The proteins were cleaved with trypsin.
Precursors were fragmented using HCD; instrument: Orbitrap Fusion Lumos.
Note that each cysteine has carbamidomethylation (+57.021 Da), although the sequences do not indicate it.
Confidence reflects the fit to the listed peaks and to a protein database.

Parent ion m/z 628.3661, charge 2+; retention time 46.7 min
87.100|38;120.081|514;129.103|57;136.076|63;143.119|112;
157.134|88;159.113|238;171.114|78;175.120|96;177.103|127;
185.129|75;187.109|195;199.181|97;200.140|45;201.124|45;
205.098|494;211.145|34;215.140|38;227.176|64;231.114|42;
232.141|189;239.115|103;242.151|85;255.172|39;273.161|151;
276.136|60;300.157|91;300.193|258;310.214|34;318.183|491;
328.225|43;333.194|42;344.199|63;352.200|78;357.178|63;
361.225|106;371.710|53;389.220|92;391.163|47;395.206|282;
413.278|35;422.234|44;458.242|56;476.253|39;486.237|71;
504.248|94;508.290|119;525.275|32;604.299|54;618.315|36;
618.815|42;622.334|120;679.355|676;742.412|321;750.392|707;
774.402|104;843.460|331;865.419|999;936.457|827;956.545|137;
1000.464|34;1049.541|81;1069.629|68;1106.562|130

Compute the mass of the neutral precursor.
1254.718 Da = 2 × (m/z − 1.00728).

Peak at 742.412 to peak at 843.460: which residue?
The difference is 101.048, which corresponds to threonine (T), residue mass 101.048.

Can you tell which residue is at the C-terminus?
Arginine, written R.

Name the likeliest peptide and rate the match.
SVLITPEVIER, probability 99%

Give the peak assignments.
- 175.12: y1
- 742.41: y6
- 371.71: y6^2
- 843.46: y7
- 422.23: y7^2
- 956.55: y8
- 1069.63: y9
- 187.11: b2
- 300.19: b3
- 413.28: b4
- 159.11: a2
Looks chimeric with: FGLADAGNIYGR, charge 2, m/z 627.32; its peaks: b2 205.10, y2 232.14, b3 318.18, b4 389.22, y3 395.21, b5 504.25, y4 508.29, y5 622.33, y6 679.36, y7 750.39, y8 865.42, y9 936.46, y10 1049.54, y11 1106.56